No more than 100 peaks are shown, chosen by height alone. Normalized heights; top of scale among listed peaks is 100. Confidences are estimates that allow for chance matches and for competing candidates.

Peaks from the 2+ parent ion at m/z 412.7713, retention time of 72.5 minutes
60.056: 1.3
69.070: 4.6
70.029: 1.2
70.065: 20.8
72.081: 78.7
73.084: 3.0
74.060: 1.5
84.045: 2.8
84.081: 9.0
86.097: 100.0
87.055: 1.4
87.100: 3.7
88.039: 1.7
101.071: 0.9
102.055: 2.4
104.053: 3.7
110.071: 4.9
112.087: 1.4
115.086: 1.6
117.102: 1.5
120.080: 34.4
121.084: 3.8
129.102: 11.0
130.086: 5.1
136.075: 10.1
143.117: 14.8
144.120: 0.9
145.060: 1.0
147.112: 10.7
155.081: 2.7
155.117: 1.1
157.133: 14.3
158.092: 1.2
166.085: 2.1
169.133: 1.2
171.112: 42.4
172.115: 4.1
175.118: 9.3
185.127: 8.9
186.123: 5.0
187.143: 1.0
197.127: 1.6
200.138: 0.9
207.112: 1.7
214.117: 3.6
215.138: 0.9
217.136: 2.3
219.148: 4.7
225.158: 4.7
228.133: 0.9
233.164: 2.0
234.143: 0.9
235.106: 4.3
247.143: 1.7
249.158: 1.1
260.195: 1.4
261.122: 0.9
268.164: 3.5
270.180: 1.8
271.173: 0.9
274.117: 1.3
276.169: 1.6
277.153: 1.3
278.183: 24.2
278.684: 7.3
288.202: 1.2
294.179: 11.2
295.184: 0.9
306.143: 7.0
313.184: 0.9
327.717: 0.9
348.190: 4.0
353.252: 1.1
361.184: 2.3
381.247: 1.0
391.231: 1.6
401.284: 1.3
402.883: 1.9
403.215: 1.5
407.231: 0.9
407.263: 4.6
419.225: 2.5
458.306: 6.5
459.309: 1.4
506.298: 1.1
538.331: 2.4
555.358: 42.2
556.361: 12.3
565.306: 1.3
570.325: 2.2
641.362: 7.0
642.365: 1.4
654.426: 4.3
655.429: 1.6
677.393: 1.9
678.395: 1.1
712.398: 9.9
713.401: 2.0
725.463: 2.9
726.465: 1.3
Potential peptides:
* VAVPGLLR 99%
Chemical formula: C38H69N11O9 | Monoisotopic mass: 823.5280 Da | Precursor mass error: +0.1 ppm | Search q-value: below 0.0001 | Protein match: INO80 complex subunit E (si:ch73-54f23.2, A0A671YJC8) | Species: Sparus aurata | Precursor neutral mass: 823.528 Da | Order not shown by the fragments: none
What each peak is:
imm. P: 70.065
imm. V: 72.081
imm. V M+1: 73.084
imm. L/I: 86.097
imm. L/I M+1: 87.100
imm. R-NH3: 112.087
a2: 143.117
a2 M+1: 144.120
PG internal: 155.081
y1-NH3: 158.092
VP-CO internal: 169.133
b2: 171.112
b2 M+1: 172.115
y1: 175.118
VP internal: 197.127
AVP internal: 268.164
b3: 270.180
y2-NH3: 271.173
y5++: 278.183
y5++ M+1: 278.684
y2: 288.202
y6++: 327.717
PGLL internal: 381.247
y3: 401.284
y4: 458.306
y4 M+1: 459.309
y5-NH3: 538.331
y5: 555.358
y5 M+1: 556.361
y6: 654.426
y6 M+1: 655.429
y7: 725.463
y7 M+1: 726.465
Probably mixed in: IAAYLFK [z=2] - y1 147.112, b2 185.127, y2 294.179, y3 407.263, b4 419.225, y4 570.325, y5 641.362, y6 712.398

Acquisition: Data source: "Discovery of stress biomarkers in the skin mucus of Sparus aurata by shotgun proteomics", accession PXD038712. The sample was prepared from Sparus aurata. Experimental condition: material: skin mucus; treatment: hypoxia. Cleaved with trypsin. What were the spectra measured on? Q Exactive.